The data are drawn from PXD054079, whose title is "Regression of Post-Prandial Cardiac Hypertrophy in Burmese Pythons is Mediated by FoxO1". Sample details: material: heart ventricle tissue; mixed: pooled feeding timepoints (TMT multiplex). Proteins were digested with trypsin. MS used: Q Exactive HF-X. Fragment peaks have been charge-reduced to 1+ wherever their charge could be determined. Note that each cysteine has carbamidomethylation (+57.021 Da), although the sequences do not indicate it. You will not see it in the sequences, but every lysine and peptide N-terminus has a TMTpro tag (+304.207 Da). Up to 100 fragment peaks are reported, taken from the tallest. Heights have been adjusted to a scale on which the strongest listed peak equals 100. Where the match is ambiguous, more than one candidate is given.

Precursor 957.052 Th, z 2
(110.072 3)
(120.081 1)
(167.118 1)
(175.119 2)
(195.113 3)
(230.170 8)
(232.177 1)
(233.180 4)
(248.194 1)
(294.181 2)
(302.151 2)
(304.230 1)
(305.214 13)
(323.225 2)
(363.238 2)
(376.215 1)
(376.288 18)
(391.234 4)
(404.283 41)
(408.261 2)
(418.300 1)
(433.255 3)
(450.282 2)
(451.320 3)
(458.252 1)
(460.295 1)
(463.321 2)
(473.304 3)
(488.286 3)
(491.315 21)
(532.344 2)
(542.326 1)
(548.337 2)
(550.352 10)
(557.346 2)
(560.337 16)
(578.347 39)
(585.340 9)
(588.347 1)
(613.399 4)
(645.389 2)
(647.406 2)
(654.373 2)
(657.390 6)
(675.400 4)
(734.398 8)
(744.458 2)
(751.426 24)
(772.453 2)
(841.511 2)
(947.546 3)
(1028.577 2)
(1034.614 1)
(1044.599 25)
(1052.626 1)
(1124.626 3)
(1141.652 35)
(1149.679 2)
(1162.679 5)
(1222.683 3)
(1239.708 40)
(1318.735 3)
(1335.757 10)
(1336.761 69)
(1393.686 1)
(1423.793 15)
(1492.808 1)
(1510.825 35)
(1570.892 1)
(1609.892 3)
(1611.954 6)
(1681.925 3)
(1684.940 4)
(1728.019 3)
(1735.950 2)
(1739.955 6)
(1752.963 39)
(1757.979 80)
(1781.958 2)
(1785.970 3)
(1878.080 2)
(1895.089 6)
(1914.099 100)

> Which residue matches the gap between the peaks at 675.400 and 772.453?
The gap comes to 97.053. The residue that fits is proline (P), residue mass 97.053.

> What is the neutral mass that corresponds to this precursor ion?
Take the m/z, subtract 1.00728, multiply what remains by 2, and you get 1912.089 Da.

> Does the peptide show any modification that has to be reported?
Nope.

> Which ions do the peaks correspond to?
int(PPV): 294.181
y2: 302.151
whole tag: 305.214
a1: 376.288
int(PPPV): 391.234
b1: 404.283
int(PPVR): 450.282
y3: 458.252
a2: 463.321
b2-H2O: 473.304
int(PPPPV): 488.286
b2: 491.315
a3: 550.352
b3-H2O: 560.337
b3: 578.347
int(PPPPPV): 585.340
a4: 647.406
y5: 654.373
b4-H2O: 657.390
b4: 675.400
y6-NH3: 734.398
a5: 744.458
y6: 751.426
b5: 772.453
y8: 947.546
y9: 1044.599
y10-NH3: 1124.626
y10: 1141.652
b9: 1162.679
y12-NH3: 1318.735
y12: 1335.757
y14-NH3: 1492.808
b13: 1611.954

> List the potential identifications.
1. VSSPPPPPVPPVRPW [99%]

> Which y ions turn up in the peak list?
y2, y3, y5, y6, y8, y9, y10 and y12.

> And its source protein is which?
Sorbin and SH3 domain-containing protein 2 isoform X1 (SORBS2, A0A9F5MUI1), residues 483 to 497.